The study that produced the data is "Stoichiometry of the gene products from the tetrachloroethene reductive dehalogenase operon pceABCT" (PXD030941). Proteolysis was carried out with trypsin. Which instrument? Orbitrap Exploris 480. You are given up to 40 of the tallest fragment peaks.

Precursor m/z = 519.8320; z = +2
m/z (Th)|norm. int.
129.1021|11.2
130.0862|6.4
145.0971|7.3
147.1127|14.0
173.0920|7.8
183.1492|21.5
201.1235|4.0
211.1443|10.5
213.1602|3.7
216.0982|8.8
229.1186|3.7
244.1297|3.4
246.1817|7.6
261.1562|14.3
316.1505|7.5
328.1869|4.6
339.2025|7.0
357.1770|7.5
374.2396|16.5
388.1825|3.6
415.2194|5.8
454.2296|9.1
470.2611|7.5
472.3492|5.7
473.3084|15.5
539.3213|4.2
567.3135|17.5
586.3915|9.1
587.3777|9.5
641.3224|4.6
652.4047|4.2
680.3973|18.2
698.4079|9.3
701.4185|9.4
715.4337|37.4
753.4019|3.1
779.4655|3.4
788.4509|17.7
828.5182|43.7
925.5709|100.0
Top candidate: IPLQDLIVK - 0.99
Mods: none; Formula: C49H87N11O13; Monoisotopic mass: 1037.6485 Da; Matched intensity: 72%; Backbone bonds with an ion: 8 of 8; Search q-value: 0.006; Measured neutral mass: 1037.649 Da; Order taken from the database: none
Labelled peaks:
129.1021,y1-H2O
130.0862,y1-NH3
147.1127,y1
183.1492,a2
201.1235,int(DL-CO)
211.1443,b2
213.1602,int(IV)
229.1186,int(DL)
246.1817,y2
339.2025,int(PLQ)
357.1770,int(LQD)
454.2296,int(PLQD)
470.2611,int(LQDL)
472.3492,y4
539.3213,a5
567.3135,b5
587.3777,y5
652.4047,a6
680.3973,b6
698.4079,y6-NH3
715.4337,y6
828.5182,y7
925.5709,y8